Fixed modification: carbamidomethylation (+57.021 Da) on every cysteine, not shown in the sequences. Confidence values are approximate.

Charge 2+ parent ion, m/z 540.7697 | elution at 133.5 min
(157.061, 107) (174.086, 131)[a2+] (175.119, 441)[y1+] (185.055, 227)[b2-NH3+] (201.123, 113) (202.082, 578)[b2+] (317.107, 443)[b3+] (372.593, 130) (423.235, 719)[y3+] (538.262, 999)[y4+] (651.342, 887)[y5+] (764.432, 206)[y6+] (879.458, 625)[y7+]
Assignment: NSDLLDFTR (0.98)
Mods: none
Monoisotopic mass: 1079.5247 Da
Precursor mass error: +0.1 ppm
Explained intensity: 94%
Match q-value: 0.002
Precursor neutral mass: 1079.525 Da
Cleavage: one end was not made by the enzyme

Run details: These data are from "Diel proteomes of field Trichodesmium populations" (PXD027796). The sample: organism: Trichodesmium; material: colonies of mixed morphology; setting: open ocean surface, subtropical Atlantic; extract: SDS protein extract, tryptic digest. Digestion enzyme: trypsin. Spectra from Q Exactive HF.